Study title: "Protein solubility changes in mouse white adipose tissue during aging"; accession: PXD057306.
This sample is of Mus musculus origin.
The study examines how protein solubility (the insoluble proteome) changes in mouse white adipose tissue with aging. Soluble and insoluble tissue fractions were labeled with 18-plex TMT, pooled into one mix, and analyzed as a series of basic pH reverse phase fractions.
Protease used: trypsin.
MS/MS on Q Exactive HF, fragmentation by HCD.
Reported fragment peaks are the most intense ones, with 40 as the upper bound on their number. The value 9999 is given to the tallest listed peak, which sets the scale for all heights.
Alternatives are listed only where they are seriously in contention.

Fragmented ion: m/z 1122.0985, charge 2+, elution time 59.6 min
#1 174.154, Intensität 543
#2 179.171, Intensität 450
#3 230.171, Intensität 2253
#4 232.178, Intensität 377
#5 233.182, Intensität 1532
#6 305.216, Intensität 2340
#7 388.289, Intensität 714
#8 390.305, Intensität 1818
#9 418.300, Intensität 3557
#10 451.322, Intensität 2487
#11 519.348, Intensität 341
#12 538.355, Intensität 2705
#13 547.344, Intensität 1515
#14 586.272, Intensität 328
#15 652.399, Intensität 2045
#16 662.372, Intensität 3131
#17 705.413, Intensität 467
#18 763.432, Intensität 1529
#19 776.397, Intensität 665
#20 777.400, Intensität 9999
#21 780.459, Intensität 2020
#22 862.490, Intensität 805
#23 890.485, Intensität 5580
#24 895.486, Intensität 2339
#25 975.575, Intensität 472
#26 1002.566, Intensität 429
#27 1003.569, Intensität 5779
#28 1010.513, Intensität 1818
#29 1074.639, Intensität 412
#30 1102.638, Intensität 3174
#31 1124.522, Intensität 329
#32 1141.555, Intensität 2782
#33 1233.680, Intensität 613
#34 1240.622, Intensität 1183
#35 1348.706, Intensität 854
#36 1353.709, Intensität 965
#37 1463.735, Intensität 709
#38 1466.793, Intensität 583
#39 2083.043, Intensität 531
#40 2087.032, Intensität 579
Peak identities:
451.322 y1 +K[+304.2071]
538.355 y2 +S
652.399 y3 +N
780.459 y4 +Q
895.486 y5 +D
1010.513 y6 +D
1141.555 y7 +M
1240.622 y8 +V
1353.709 y9 +L
1466.793 y10 +I
418.300 b1 +[+304.2071]-L
547.344 b2 +E
662.372 b3 +D
777.400 b4 +D
890.485 b5 +I
1003.569 b6 +L
1102.638 b7 +V
1233.680 b8 +M
1348.706 b9 +D
1463.735 b10 +D
763.432 y4-NH3
1124.522 y7-NH3
390.305 a1
519.348 a2
862.490 a5
975.575 a6
1074.639 a7
305.216 cleaved tag
Likeliest peptide: [+304.2071]-LEDDILVMDDQNSK[+304.2071] [99%]
Mods: a TMTpro tag on the N-terminus and a TMTpro tag on K14
Calculated mass: 2242.1648 Da
Precursor error: +7.9 ppm
Explained intensity: 87%
Bonds covered: 13 of 13
Source protein: Myosin-11 (Myh11, O08638)
Location: 983-996
Taxon: Mus musculus
Residues the ladder does not order: none